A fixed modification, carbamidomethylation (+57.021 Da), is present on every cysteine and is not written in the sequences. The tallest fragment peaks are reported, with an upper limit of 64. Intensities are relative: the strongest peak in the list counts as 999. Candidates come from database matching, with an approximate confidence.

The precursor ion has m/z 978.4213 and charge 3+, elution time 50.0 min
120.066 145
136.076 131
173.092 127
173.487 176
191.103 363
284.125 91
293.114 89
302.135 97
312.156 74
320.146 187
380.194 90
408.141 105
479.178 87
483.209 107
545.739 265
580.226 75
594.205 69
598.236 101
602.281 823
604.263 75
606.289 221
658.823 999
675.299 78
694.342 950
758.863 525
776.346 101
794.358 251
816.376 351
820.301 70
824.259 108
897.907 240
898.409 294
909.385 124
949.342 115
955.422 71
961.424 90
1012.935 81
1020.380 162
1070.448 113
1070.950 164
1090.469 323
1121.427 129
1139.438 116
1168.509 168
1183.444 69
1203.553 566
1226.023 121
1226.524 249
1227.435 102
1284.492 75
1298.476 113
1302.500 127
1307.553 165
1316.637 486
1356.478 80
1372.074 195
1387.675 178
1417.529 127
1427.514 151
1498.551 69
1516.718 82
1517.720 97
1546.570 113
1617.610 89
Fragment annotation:
y1+	120.066
immonium Y	136.076
y2-H2O+	173.092
y2+	191.103
internal-YE	293.114
y3-H2O+	302.135
internal-DPV	312.156
y3+	320.146
b3+	380.194
internal-EDY	408.141
internal-AEDY	479.178
y4+	483.209
b9++	545.739
y5-H2O+	580.226
y5+	598.236
b10++	602.281
internal-PVDYE	604.263
b5+	606.289
b11++	658.823
internal-PVDYEA	675.299
b12++	694.342
b13++	758.863
y7-H2O+	776.346
y7+	794.358
b14++	816.376
b15++	897.907
b15++ isotope	898.409
y8+	909.385
b16++	955.422
b8+	961.424
b17++	1012.935
b18++	1070.448
b18++ isotope	1070.950
b9+	1090.469
y10-H2O+	1121.427
y10+	1139.438
b20++	1168.509
b10+	1203.553
b21++	1226.023
b21++ isotope	1226.524
y11-H2O+	1284.492
y11+	1302.500
b22++	1307.553
b11+	1316.637
b23++	1372.074
b12+	1387.675
y12+	1417.529
b13+	1516.718
b13+ isotope	1517.720
y13+	1546.570
y14+	1617.610
Candidate peptides: {"HLEPEPEEEIIAEDYDDDPVDYEAT": "secure"}
Mass error: +4.2 ppm | Matched intensity: 89% | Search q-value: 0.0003 | Organism: Homo sapiens | Order not shown by the fragments: H1-E3, P4-E5, P6-E8, P19-V20

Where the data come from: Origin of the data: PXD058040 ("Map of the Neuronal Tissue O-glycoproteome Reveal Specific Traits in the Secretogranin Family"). The sample is from Homo sapiens. Recorded for this sample: strain: SH-SY5Y; material: conditioned culture medium (secretome); genotype: wild type; medium: serum-free RPMI. The sample was digested using trypsin. Note that the data were acquired on Orbitrap Fusion with HCD fragmentation.